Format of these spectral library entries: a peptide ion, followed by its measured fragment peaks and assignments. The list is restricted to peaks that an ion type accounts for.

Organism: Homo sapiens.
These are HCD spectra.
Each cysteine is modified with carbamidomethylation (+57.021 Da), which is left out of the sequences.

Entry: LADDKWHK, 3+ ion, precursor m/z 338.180
110.0723|14 [imm. H]
129.1032|81 [y1-H2O]
130.0872|35 [y1-NH3]
147.1138|44 [y1]
157.1346|28 [a2]
159.0775|12 [internal AD-CO]
185.1301|14 [b2]
187.0723|16 [internal AD]
244.1305|7 [internal DK]
266.1626|20 [y2-H2O]
284.1743|16 [y2]
291.1668|3 [y4-NH3 2+]
299.6790|9 [y4 2+]
300.1539|3 [b3]
302.1002|3 [internal ADD]
324.1464|30 [internal WH]
348.1875|28 [y5-H2O 2+]
357.1923|55 [y5 2+]
405.7019|22 [y6-H2O 2+]
414.7063|38 [y6 2+]
430.1974|8 [internal ADDK]
441.2188|56 [y7-H2O 2+]
450.2247|100 [y7 2+]
452.2433|13 [y3-H2O]
470.2536|24 [y3]
567.2705|10 [internal DKWH]
580.3383|6 [y4-H2O]
598.3492|11 [y4]
695.3655|3 [y5-H2O]
713.3765|16 [y5]
828.4082|10 [y6]
Posterior probability: 0.99

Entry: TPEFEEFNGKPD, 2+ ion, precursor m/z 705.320
120.0812|3 [imm. F]
171.1136|13 [a2]
186.1250|11 [internal GK]
199.1087|18 [b2]
227.1032|12 [internal PE]
231.0983|100 [y2]
249.1253|2 [internal EF-CO]
277.1199|6 [internal EF]
300.1681|3 [internal NGK]
310.1407|4 [b3-H2O]
328.1522|15 [b3]
359.1922|2 [y3]
374.1730|6 [internal PEF]
388.1526|3 [internal EFE-H2O]
406.1619|2 [internal EFE]
416.2178|6 [y4]
447.2286|6 [a4]
475.2233|8 [b4]
503.2204|4 [internal PEFE]
530.2602|2 [y5]
581.2682|2 [b10-H2O 2+]
586.2556|3 [b5-H2O]
604.2627|8 [b5]
632.2594|6 [internal PEFEE]
645.7927|2 [y11-H2O 2+]
646.2850|3 [y11-NH3 2+]
654.7962|12 [y11 2+]
677.3275|6 [y6]
715.2878|2 [b6-H2O]
733.3088|12 [b6]
779.3262|2 [internal PEFEEF]
806.3723|7 [y7]
852.3770|3 [a7]
862.3646|6 [b7-H2O]
880.3724|5 [b7]
935.4127|10 [y8]
1051.4492|3 [b9]
1082.4963|10 [y9]
1162.5284|2 [b10-NH3]
1179.5496|3 [b10]
1211.5216|8 [y10]
Posterior probability: 0.99

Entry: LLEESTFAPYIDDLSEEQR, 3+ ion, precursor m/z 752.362
120.0810|6 [imm. F]
136.0757|10 [imm. Y]
175.1188|11 [y1]
199.1804|14 [a2]
201.1233|4 [internal LS]
227.1752|10 [b2]
229.1183|4 [internal ID]
233.1283|21 [internal PY-CO]
241.0809|3 [internal EE-H2O]
243.1334|4 [internal LE]
259.0922|4 [internal EE]
261.1232|21 [internal PY]
286.1505|3 [y2-NH3]
303.1773|25 [y2]
344.1445|8 [internal IDD]
356.2174|4 [b3]
372.1794|5 [internal LEE]
374.2066|7 [internal PYI]
432.2202|23 [y3]
485.2601|5 [b4]
489.2341|18 [internal PYID]
543.2515|3 [y4-H2O]
561.2629|35 [y4]
604.2604|26 [internal PYIDD]
630.2819|6 [y5-H2O]
648.2944|100 [y5]
655.3337|3 [b6-H2O]
673.8177|3 [y11-H2O 2+]
674.3164|3 [y11-H2O 2+ 13C]
682.8188|11 [y11 2+]
717.3428|3 [internal PYIDDL]
761.3781|27 [y6]
802.4017|6 [b7-H2O]
820.4104|6 [b7]
873.4348|13 [b8-H2O]
876.4056|26 [y7]
891.4453|19 [b8]
973.4197|5 [y8-H2O]
988.4957|3 [b9]
991.4315|46 [y8]
1104.5144|16 [y9]
1133.5503|4 [b10-H2O]
1151.5614|8 [b10]
1267.5768|4 [y10]
1364.6312|5 [y11]
Posterior probability: 0.99

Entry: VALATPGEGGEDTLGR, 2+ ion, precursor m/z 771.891
143.1181|9 [a2]
155.0816|3 [internal PG]
157.1336|9 [internal AL-CO]
171.1129|21 [b2]
173.0921|6 [internal AT]
175.1191|2 [y1]
185.1285|14 [internal AL]
232.1400|6 [y2]
238.1183|2 [internal TPG-H2O]
254.1497|20 [internal TLG-H2O]
256.1300|1 [internal TPG]
256.1654|6 [internal ALA]
266.1870|1 [b3-H2O]
268.1648|11 [internal LAT-H2O]
272.1607|9 [internal TLG]
284.1249|2 [internal PGE]
284.1967|21 [b3]
286.1760|5 [internal LAT]
327.2387|4 [a4]
355.2331|4 [b4]
357.2135|5 [internal ALAT]
438.2720|13 [b5-H2O]
446.2711|21 [y4]
535.3290|2 [b6-H2O]
544.2551|10 [y11 2+]
561.2990|6 [y5]
585.7705|1 [y12-H2O 2+]
594.7763|4 [y12 2+]
677.8363|1 [y14-H2O 2+]
747.3651|4 [y7]
804.3859|25 [y8]
933.4246|6 [y9]
990.4467|22 [y10]
1069.4899|4 [y11-H2O]
1087.5018|100 [y11]
1188.5488|13 [y12]
1241.5857|2 [y13-H2O]
1242.5868|2 [y13-H2O 13C]
1259.5939|6 [y13]
Posterior probability: 0.99

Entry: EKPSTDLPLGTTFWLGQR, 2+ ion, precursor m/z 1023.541
120.0813|5 [imm. F]
175.1202|8 [y1]
185.0934|2 [internal PS]
240.1361|12 [b2-H2O]
258.1464|5 [b2]
360.2009|9 [y3]
401.1693|28 [internal PSTD]
473.2849|5 [y4]
514.2543|20 [internal PSTDL]
638.3516|5 [y11 2+]
640.2930|3 [b6-H2O]
658.3065|7 [b6]
659.3638|5 [y5]
753.3831|9 [b7-H2O]
754.3653|2 [b7-NH3]
771.3953|12 [b7]
806.4398|4 [y6]
885.9683|5 [y16-H2O 2+]
894.9764|25 [y16 2+]
907.4910|3 [y7]
959.0231|2 [y17 2+]
1008.5300|5 [y8]
1014.5414|22 [precursor-H2O 2+]
1065.5547|17 [y9]
1178.6379|5 [y10]
1257.6738|2 [y11-H2O]
1258.6870|2 [y11-NH3]
1275.6935|100 [y11]
1388.7845|16 [y12]
1503.7964|8 [y13]
1604.8669|4 [y14]
1691.8929|2 [y15]
1788.9398|10 [y16]
Posterior probability: 0.99

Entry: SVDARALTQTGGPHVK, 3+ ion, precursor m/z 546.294
101.0706|7 [imm. Q]
110.0710|2 [imm. H]
129.1019|4 [y1-H2O]
130.0858|2 [y1-NH3]
147.1127|7 [y1]
159.1127|100 [a2]
187.1077|25 [b2]
230.1130|3 [internal TQ]
246.1813|4 [y2]
302.1346|2 [b3]
339.1910|2 [y7-H2O 2+]
348.1931|5 [y7 2+]
349.1615|2 [internal GGPH]
398.7209|2 [b8-H2O 2+]
403.2194|3 [y8-H2O 2+]
403.7140|5 [y8-NH3 2+]
462.7485|2 [y9 2+]
480.2940|5 [y4]
537.3178|4 [y5]
540.2949|3 [precursor-H2O 3+]
594.3373|22 [y6]
600.3096|4 [b6]
632.8572|3 [y12 2+]
659.3676|2 [y13-H2O 2+]
659.8671|5 [y13-NH3 2+]
668.3777|10 [y13 2+]
685.3969|4 [a7]
695.3819|28 [y7]
713.3925|13 [b7]
716.8856|11 [y14-H2O 2+]
717.3812|26 [y14-NH3 2+]
725.8914|87 [y14 2+]
766.9147|2 [y15-NH3 2+]
775.4289|7 [y15 2+]
796.4321|5 [b8-H2O]
806.4161|6 [y8-NH3]
814.4400|9 [b8]
823.4452|7 [y8]
924.4851|5 [y9]
942.5012|8 [b9]
Posterior probability: 0.99